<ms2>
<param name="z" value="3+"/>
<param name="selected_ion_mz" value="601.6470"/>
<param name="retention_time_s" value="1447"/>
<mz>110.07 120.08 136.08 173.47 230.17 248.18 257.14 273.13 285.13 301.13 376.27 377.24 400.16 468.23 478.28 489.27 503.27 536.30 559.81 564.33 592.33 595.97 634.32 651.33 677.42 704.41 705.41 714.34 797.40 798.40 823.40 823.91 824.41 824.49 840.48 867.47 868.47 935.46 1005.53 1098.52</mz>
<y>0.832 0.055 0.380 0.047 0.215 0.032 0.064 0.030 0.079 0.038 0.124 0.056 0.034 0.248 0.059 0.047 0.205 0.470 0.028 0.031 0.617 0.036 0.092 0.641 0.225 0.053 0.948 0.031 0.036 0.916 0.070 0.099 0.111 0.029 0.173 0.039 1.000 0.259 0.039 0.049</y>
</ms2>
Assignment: [TMT6plex]-FTNLYHFDC[Carbamidomethyl]K[TMT6plex], probability 99%
Modified residues: a TMT 6/10/11-plex tag on the N-terminus, carbamidomethylation on C9 and a TMT 6/10/11-plex tag on K10
Formula: C78[13C]8H125N17[15N]2O21S
Precursor mass error: -2.0 ppm
Matched intensity: 93%
Bonds covered: 9 of 9
Matched peaks: imm H at 110.07, imm F at 120.08, imm Y at 136.08, whole tag at 230.17, internal HF-CO at 257.14, internal YH-CO at 273.13, internal HF at 285.13, internal YH at 301.13, y1 at 376.27, b1 at 377.24, internal HFD at 400.16, y5^2 at 468.23, b2 at 478.28, b6^2 at 503.27, y2 at 536.30, a3 at 564.33, b3 at 592.33, parent-NH3^3 at 595.97, b8^2 at 634.32, y3 at 651.33, a4 at 677.42, b4 at 705.41, y4 at 798.40, a5 at 840.48, b5 at 868.47, y5 at 935.46, b6 at 1005.53, y6 at 1098.52

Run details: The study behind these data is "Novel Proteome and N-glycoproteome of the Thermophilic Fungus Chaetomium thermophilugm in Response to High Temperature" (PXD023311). The sample was sourced from Thermochaetoides thermophila. Conditions of this sample: strain: CGMCC 3.17990; material: mycelium; medium: CCM medium; time: 3 days growth; temperature: 30, 50 and 55 °C mixed in one TMT set; fraction: 16. Proteolytic enzyme: trypsin. Peptides were fragmented with HCD and the spectra were recorded on Q Exactive Plus.